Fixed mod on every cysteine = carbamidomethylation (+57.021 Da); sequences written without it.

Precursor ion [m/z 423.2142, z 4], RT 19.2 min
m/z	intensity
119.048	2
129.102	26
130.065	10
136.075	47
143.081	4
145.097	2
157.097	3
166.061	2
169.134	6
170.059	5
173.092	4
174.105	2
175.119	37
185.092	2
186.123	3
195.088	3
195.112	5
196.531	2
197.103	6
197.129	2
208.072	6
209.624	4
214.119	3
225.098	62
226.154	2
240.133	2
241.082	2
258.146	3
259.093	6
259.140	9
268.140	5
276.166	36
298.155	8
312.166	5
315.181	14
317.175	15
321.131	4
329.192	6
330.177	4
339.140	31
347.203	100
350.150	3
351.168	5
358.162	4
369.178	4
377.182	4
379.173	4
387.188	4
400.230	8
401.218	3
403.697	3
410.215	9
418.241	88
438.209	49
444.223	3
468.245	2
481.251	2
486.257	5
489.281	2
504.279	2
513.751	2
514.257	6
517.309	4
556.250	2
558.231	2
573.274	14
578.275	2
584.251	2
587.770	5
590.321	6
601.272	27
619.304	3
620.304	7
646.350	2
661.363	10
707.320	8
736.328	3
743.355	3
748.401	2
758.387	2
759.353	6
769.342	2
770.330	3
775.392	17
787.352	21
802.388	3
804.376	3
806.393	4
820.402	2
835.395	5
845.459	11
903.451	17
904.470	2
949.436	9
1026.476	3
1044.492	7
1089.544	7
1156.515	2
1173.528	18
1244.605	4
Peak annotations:
- y1 +R, 175.119
- y2 +T, 276.166
- y3 +A, 347.203
- y3 2+, 174.105
- y4 +A, 418.241
- y4 2+, 209.624
- y5 +V, 517.309
- y6 +E, 646.350
- y7 +E, 775.392
- b2 +SH, 225.098
- b3 +N, 339.140
- b4 +V, 438.209
- b5 +Y, 601.272
- b6 +W, 787.352
- b8 +KE, 1044.492
- b9 +E, 1173.528
- y2-NH3, 259.140
- y3-H2O, 329.192
- y3-NH3, 330.177
- y4-H2O, 400.230
- y4-NH3, 401.218
- b3-H2O, 321.131
- b5-NH3, 584.251
- b6-H2O, 769.342
- b6-NH3, 770.330
- b8-H2O, 1026.476
- b9-NH3, 1156.515
- a2, 197.103
- a4, 410.215
- a5, 573.274
- a6, 759.353
- internal AA, 143.081
- internal AT-CO, 145.097
- internal AT, 173.092
- internal NV-CO, 186.123
- internal NV, 214.119
- internal KE-H2O, 240.133
- internal EE-H2O, 241.082
- internal KE, 258.146
- internal EE, 259.093
- internal WK, 315.181
- internal YW, 350.150
- internal EEV, 358.162
- internal KEE-H2O, 369.178
- internal NVY, 377.182
- internal KEE, 387.188
- internal WKE, 444.223
- internal KEEV, 486.257
- imm Y, 136.075
First choice: SHNVYWKEEVAATR 99%
Molecular formula: C75H112N22O23 | Monoisotopic mass: 1688.8271 Da | Mass error: +0.4 ppm | Share of listed intensity explained: 74% | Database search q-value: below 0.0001 | Source protein: Biotin carboxylase (SMACR_09567, A0A8S8ZG96) | Order not shown by the fragments: S1-H2

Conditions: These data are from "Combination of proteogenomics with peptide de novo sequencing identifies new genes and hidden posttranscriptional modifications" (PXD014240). Source organism: Sordaria macrospora. The sample: strain: R19027 (wild type); genotype: wild type; genome: PRJNA391581; material: mycelium; time: 7 days; medium: BMM liquid medium; method: trypsin digestion, pH 8. The peptides come from proteins digested with trypsin.